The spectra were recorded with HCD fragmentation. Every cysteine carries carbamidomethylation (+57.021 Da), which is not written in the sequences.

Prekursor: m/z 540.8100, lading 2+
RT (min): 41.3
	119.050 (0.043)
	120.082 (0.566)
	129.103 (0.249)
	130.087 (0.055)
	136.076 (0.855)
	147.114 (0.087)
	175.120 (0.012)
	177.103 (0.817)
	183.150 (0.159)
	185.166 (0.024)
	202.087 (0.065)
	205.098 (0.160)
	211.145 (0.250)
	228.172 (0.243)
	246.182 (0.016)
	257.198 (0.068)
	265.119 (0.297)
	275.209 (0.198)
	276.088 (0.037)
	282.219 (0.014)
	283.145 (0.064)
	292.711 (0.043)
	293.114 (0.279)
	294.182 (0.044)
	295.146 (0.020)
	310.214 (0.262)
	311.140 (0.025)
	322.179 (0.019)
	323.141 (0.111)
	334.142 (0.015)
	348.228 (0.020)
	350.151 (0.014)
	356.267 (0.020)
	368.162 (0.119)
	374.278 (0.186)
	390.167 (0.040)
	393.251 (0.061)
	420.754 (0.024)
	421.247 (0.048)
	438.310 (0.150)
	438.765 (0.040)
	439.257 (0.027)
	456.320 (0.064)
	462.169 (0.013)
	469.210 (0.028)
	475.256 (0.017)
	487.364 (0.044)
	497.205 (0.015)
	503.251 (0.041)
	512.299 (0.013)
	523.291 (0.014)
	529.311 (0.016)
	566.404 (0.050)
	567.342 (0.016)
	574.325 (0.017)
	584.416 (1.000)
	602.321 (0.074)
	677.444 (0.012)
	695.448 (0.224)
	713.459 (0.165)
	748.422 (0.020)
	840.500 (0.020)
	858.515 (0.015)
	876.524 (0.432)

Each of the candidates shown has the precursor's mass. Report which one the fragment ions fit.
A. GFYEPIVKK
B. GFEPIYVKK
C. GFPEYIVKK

Answer: A
Matched b and y ions per candidate: 13 for A, 8 for B and 8 for C.

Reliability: near certain, 99%
Peak identities:
immonium F 120.082
y1-H2O 129.103
y1-NH3 130.087
immonium Y 136.076
y1 147.114
a2 177.103
internal PI-CO 183.150
b2 205.098
internal PI 211.145
internal VK 228.172
y2-H2O 257.198
internal YE-CO 265.119
y2 275.209
internal FY-CO 283.145
y5²⁺ 292.711
internal YE 293.114
internal PIV 310.214
internal FY 311.140
y6-H2O²⁺ 348.228
b3-H2O 350.151
y3-H2O 356.267
b3 368.162
y3 374.278
internal YEP 390.167
internal PIVK 438.310
y7²⁺ 438.765
internal EPIV 439.257
a4 469.210
y4 487.364
b4 497.205
internal YEPI 503.251
y8²⁺ 512.299
y5 584.416
y6-H2O 695.448
y6 713.459
y7-H2O 858.515
y7 876.524